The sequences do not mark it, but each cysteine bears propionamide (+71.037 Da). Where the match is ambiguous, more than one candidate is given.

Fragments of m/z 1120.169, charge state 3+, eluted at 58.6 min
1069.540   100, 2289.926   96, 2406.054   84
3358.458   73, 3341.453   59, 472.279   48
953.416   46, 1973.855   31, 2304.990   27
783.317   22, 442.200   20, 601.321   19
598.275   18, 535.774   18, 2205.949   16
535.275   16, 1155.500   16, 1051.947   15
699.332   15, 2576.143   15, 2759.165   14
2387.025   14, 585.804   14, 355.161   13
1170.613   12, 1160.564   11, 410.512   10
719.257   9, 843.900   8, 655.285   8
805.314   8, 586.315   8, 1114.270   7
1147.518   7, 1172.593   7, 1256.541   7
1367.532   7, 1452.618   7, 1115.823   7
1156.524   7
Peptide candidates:
  GPAESPDEGITTTEGEGECEQTPEELEPVEK - good, 90%
PTMs: only the fixed ones | Chemical formula: C138H216N34O61S | Calculated monoisotopic mass: 3357.4566 Da | Matched intensity: 76% | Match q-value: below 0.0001 | Source protein: Microtubule-associated protein 1B (MAP1B, P46821) | Location: 887-917 | Species: Homo sapiens
Marked peaks: b4 = 355.161, b5 = 442.200, y4 = 472.279, y9 2+ = 535.275, y9 2+ isotope = 535.774, y10 2+ = 585.804, internal PEELE = 598.275, y5 = 601.321, b8 = 783.317, b10 = 953.416, y18 2+ = 1051.947, y9 = 1069.540, b12 = 1155.500, b13 = 1256.541, y17 = 1973.855, b22 = 2289.926, y20 = 2304.990, b23 = 2387.025, y21 = 2406.054, y23 = 2576.143, parent = 3358.458

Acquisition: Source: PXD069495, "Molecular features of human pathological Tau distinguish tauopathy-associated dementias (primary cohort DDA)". Species sampled: Homo sapiens. Cleaved with trypsin. The instrument was timsTOF Pro.